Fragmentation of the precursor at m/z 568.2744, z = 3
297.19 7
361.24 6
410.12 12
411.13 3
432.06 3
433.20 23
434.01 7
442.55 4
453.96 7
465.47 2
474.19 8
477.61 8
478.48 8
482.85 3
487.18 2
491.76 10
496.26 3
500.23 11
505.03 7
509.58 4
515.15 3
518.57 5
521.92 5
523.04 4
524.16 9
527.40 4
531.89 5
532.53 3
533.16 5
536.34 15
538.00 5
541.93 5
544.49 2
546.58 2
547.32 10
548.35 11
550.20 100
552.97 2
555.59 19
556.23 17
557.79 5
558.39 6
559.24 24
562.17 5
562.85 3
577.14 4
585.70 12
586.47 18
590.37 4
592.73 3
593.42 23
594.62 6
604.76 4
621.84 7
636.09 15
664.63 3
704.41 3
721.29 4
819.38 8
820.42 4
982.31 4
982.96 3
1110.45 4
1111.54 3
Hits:
#1 [TMT6plex]-HC[Carbamidomethyl]EYYQC[Carbamidomethyl]GK[TMT6plex]	0.99
Mods: a TMT 6/10/11-plex tag on the N-terminus, carbamidomethylation on C2, carbamidomethylation on C7 and a TMT 6/10/11-plex tag on K9
Chemical formula: C68[13C]8H113N17[15N]2O21S2
Theoretical neutral mass: 1701.8009 Da
Mass error: +0.3 ppm
Share of listed intensity explained: 30%
Bond coverage: 6 of 8
Neutral mass: 1701.801 Da
Fragment assignments:
ion	m/z
y4 2+	361.24
b4 2+	410.12
y2	433.20
y2 M+1	434.01
b5 2+	491.76
y6 2+	524.16
b2	527.40
b6 2+	555.59
y3	593.42
y3 M+1	594.62
b7 2+	636.09
y4	721.29
b4	819.38
b4 M+1	820.42
b5	982.31
b6	1110.45
b6 M+1	1111.54

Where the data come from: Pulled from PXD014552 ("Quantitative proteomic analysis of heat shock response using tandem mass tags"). The sample derives from Saccharomyces cerevisiae. Fragment tolerance: 0.5 m/z.